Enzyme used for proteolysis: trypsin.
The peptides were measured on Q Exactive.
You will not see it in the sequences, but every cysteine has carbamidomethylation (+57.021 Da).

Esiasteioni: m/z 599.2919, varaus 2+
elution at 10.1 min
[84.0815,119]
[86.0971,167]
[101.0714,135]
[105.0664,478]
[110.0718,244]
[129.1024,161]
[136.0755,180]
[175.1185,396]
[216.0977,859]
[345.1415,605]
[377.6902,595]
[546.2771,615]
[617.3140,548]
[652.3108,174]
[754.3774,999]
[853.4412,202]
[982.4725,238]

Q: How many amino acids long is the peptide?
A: A total of 10 residues.

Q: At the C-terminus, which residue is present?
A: That is arginine (R).

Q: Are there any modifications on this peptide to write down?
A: No reportable modification.

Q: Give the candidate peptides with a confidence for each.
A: SQEVHAGQWR (confidence 99%)

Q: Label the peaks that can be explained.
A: 101.0714 -> immonium Q | 110.0718 -> immonium H | 175.1185 -> y1 | 216.0977 -> b2 | 345.1415 -> b3 | 377.6902 -> y6(2+) | 546.2771 -> y4 | 617.3140 -> y5 | 754.3774 -> y6 | 853.4412 -> y7